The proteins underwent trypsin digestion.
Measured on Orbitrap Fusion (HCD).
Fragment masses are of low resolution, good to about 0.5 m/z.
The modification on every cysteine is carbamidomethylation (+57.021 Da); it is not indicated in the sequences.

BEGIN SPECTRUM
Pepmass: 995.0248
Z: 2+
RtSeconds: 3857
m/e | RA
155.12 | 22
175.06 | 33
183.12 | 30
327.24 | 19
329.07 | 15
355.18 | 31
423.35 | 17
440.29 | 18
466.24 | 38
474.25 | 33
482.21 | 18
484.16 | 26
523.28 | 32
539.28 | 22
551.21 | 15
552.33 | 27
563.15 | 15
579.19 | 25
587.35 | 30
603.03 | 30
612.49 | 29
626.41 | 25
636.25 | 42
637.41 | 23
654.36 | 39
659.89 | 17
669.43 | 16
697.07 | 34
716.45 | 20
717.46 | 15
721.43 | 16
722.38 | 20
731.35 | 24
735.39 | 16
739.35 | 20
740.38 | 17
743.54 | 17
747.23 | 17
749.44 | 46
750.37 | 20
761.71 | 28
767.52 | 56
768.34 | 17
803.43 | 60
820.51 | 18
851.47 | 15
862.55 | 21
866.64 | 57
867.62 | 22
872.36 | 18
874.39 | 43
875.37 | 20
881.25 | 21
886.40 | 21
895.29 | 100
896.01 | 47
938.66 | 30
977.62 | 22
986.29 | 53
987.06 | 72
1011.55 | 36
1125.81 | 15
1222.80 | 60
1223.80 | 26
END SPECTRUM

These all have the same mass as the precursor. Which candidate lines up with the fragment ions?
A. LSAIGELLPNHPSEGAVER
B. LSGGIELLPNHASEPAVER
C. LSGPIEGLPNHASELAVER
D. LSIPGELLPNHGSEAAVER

Option C. The b and y ion matches total 6 for A, 7 for B, 19 for C and 7 for D.

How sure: 99%
Ion assignments: 175.06 (y1) | 183.12 (b2-H2O) | 327.24 (a4) | 355.18 (b4) | 440.29 (a5) | 474.25 (y4) | 587.35 (y5) | 626.41 (a7) | 636.25 (b7-H2O) | 637.41 (b7-H2O isotope) | 654.36 (b7) | 697.07 (y13 2+) | 716.45 (y6) | 739.35 (a8) | 749.44 (b8-H2O) | 750.37 (b8-H2O isotope) | 767.52 (b8) | 768.34 (b8 isotope) | 803.43 (y7) | 866.64 (y16 2+) | 874.39 (y8) | 875.37 (y8 isotope) | 895.29 (y17 2+) | 938.66 (y18 2+) | 986.29 (p-H2O 2+) | 1011.55 (y9) | 1222.80 (y11) | 1223.80 (y11 isotope)